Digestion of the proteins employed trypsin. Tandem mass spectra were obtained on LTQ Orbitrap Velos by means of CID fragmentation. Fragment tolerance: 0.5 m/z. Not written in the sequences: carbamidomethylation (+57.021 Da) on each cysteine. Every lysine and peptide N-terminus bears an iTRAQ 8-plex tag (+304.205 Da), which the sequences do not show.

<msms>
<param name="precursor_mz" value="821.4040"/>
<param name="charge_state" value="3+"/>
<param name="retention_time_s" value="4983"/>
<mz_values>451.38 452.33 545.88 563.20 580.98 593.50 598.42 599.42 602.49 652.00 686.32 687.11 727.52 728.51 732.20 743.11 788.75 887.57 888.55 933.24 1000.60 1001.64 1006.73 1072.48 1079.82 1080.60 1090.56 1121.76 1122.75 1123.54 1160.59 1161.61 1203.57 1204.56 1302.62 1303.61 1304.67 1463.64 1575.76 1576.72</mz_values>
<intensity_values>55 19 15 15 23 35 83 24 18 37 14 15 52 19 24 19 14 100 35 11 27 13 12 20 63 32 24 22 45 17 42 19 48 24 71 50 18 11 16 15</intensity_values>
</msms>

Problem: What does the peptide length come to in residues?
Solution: Number of residues: 14.

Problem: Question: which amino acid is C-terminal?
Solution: Residue: lysine (K).

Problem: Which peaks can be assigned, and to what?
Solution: {"451.38": "y1 +K", "598.42": "y2 +F", "727.52": "y3 +E", "887.57": "y4 +C", "1000.60": "y5 +L", "1160.59": "y6 +C", "580.98": "y6^2", "687.11": "y8^2 +LV", "1090.56": "b6", "545.88": "b6^2", "1203.57": "b7 +L", "602.49": "b7^2", "1302.62": "b8 +V", "652.00": "b8^2", "732.20": "b9^2 +C", "1575.76": "b10 +L", "788.75": "b10^2", "933.24": "b12^2 +CE", "1006.73": "b13^2 +F", "1072.48": "b6-18", "593.50": "b7-18^2", "728.51": "y3 iso1", "888.55": "y4 iso1", "1001.64": "y5 iso1", "1161.61": "y6 iso1", "1204.56": "b7 iso1", "1303.61": "b8 iso1", "1576.72": "b10 iso1"}

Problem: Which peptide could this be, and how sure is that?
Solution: FFDCDTLVCLCEFK
ID confidence: near certain, 99%

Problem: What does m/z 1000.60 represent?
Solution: The identity of the m/z 1000.60 peak is y5: the last 5 residues (LCEFK), charge 1+.

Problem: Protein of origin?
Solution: p21-activated protein kinase-interacting protein 1 (Pak1ip1, F7FPY4, Rattus norvegicus), residues 229 to 242; it is shared, with other genes numbering 1.